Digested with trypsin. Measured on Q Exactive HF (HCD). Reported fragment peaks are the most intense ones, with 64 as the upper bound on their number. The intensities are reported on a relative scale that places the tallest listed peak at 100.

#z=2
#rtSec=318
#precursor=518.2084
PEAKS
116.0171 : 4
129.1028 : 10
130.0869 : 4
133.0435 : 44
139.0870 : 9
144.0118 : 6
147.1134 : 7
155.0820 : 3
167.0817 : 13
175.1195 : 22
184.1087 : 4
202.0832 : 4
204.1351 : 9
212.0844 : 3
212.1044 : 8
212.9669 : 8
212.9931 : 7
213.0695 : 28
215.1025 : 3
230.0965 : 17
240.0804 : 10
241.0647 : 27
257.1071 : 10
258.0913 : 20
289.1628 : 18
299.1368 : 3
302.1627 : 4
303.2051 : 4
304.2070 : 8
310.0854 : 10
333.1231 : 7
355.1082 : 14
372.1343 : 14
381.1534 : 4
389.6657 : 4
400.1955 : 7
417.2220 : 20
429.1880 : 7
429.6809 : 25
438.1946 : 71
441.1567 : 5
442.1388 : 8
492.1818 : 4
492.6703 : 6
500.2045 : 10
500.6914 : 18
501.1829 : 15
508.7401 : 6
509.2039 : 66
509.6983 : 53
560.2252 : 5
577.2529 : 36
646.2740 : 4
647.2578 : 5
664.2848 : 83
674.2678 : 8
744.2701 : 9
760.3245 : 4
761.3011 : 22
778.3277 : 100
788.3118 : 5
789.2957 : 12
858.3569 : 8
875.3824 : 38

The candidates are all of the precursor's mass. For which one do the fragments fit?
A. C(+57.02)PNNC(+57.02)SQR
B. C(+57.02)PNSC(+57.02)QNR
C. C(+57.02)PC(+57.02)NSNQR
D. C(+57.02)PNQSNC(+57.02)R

Answer: B (C(+57.02)PNSC(+57.02)QNR). Ion types: b and y; matched: 8 for A, 11 for B, 7 for C and 8 for D.

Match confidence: near certain
Peaks accounted for:
| m/z | ion |
|---|---|
| 778.33 | y6 |
| 664.28 | y5 |
| 438.19 | y7²⁺ |
| 509.20 | p-H2O²⁺ |
| 509.70 | p-NH3²⁺ |
| 133.04 | a1 |
| 875.38 | y7 |
| 577.25 | y4 |
| 429.68 | y7-NH3²⁺ |
| 175.12 | y1 |
| 761.30 | y6-NH3 |
| 417.22 | y3 |
| 258.09 | b2 |
| 289.16 | y2 |
| 230.10 | a2 |
| 355.11 | b3-NH3 |
| 372.13 | b3 |
| 240.08 | b2-H2O |
| 442.14 | b4-NH3 |
| 858.36 | y7-NH3 |
| 212.10 | internal PN |
| 400.20 | y3-NH3 |
| 429.19 | y7-H2O²⁺ |
| 441.16 | b4-H2O |
| 647.26 | y5-NH3 |
| 560.23 | y4-NH3 |
| 760.32 | y6-H2O |
| 202.08 | internal NS |
| 381.15 | y6-NH3²⁺ |
| 184.11 | internal PN-CO |
| 389.67 | y6²⁺ |
| 646.27 | y5-H2O |
| 299.14 | internal PNS |